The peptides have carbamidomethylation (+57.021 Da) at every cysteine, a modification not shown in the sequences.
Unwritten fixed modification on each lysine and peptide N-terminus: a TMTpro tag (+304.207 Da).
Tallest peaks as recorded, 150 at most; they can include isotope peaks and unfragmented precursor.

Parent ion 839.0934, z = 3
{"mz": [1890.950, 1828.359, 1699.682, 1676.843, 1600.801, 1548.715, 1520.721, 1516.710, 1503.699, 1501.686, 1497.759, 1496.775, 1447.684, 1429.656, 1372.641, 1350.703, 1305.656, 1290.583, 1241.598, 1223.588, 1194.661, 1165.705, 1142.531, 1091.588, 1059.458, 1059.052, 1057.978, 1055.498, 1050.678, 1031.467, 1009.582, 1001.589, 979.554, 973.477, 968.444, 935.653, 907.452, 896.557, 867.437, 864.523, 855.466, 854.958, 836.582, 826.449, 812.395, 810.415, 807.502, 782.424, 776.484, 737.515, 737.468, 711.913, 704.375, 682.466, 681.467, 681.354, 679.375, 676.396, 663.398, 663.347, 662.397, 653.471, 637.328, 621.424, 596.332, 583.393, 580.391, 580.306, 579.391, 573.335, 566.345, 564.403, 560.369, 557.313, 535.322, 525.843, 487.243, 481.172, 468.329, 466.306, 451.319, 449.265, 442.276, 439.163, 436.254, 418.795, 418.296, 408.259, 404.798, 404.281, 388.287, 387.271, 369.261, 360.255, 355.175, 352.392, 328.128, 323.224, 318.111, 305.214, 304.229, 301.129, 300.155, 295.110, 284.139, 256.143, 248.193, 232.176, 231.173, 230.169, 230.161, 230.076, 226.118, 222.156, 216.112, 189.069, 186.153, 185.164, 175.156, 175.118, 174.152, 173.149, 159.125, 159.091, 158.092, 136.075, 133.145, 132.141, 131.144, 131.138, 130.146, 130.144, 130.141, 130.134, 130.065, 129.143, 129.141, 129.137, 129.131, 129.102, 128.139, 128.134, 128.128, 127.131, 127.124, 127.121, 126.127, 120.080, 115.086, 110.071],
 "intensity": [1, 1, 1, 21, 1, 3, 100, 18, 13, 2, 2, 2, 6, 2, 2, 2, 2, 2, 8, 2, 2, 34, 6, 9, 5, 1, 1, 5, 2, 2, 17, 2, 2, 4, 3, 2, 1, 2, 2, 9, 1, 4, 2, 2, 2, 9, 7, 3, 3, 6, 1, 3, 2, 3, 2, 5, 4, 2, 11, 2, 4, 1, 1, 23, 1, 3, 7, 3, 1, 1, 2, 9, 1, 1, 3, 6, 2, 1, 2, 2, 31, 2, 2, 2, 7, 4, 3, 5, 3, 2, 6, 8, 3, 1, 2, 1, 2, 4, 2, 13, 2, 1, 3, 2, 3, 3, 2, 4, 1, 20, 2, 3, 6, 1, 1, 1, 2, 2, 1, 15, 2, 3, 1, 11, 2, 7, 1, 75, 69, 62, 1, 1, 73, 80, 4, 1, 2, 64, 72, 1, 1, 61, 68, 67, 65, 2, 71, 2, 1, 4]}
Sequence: GSMTMSCPWATPQLPDK
Reliability: 90%
Not ruled out: n/a
Mods: only the fixed ones
Mass error: +0.7 ppm
Cleavages seen: 10 of 16
Protein's organism: Mus musculus
Neutral mass: 2514.258 Da
Stretches of unproven order: G1-S2, S6-C7, P8-T11, P12-Q13
Peak identities: 451.319 [y1], 566.345 [y2], 663.398 [y3], 776.484 [y4], 1001.589 [y6], 449.265 [b2], 580.306 [b3], 681.354 [b4], 812.395 [b5], 1059.458 [b7], 663.347 [b4-H2O], 1031.467 [a7], 159.091 [imm W], 305.214 [whole tag], 126.127 [reporter], 127.121 [reporter], 127.124 [reporter], 127.131 [reporter], 128.128 [reporter], 128.134 [reporter], 128.139 [reporter], 129.131 [reporter], 129.137 [reporter], 129.141 [reporter], 129.143 [reporter], 130.134 [reporter], 130.141 [reporter], 130.144 [reporter], 130.146 [reporter], 131.138 [reporter], 131.144 [reporter], 132.141 [reporter], 133.145 [reporter]

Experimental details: The biological source of the sample is Mus musculus. The sample: material: chondrocytes; extract: total protein (unenriched); fraction: 11. Enzyme: trypsin. Measured on Orbitrap Fusion Lumos.